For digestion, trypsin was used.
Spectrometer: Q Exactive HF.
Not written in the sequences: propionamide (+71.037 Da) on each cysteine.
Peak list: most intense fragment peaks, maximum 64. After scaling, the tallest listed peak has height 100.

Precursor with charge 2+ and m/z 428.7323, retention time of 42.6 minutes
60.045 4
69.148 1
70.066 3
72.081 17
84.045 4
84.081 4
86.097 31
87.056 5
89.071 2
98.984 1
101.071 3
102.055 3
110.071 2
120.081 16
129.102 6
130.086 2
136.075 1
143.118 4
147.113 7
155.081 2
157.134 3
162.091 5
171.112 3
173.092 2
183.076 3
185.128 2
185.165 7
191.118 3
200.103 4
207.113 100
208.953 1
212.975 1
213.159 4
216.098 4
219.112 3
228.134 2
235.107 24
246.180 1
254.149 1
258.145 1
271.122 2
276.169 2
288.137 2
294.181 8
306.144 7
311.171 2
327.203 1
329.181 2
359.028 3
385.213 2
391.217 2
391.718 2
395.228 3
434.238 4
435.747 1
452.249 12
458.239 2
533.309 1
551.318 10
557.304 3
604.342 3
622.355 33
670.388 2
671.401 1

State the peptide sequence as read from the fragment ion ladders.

The uncharged mass of the precursor at m/z 428.7323 (2+) is 855.450 Da.

y-ion series, C-terminus onward, starting at 19.018 (water plus a proton):
y1 147.113: +128.095 = K
y2 294.181: +147.068 = F
y3 395.228: +101.047 = T
y4 452.249: +57.021 = G
y5 551.318: +99.069 = V
y6 622.355: +71.037 = A
From the final y ion to the whole peptide (MH+): 234.10 = perhaps A + Y, or F + S, or H + P (order unknown)

b series | from N-terminus | start H+ (1.007):
b2 235.107: +234.100 = perhaps A + Y, or F + S, or H + P (order unknown)
b3 306.144: +71.037 = A

Sequence with mass gaps: [234.100]AVGTFK.

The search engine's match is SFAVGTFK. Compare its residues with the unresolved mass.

Gap 234.100 -> SF (234.100)
The peptide's calculated mass is 855.449 Da.

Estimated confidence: 0.99
Annotation:
* 60.045 = a1
* 72.081 = imm V
* 84.081 = imm K-NH3
* 120.081 = imm F
* 129.102 = y1-H2O
* 130.086 = y1-NH3
* 143.118 = int(AV-CO)
* 147.113 = y1
* 171.112 = int(AV)
* 191.118 = int(FA-CO)
* 207.113 = a2
* 219.112 = int(FA)
* 228.134 = int(AVG)
* 235.107 = b2
* 258.145 = int(VGT)
* 276.169 = y2-H2O
* 288.137 = b3-H2O
* 294.181 = y2
* 306.144 = b3
* 329.181 = int(AVGT)
* 385.213 = y7++
* 395.228 = y3
* 434.238 = y4-H2O
* 452.249 = y4
* 533.309 = y5-H2O
* 551.318 = y5
* 604.342 = y6-H2O
* 622.355 = y6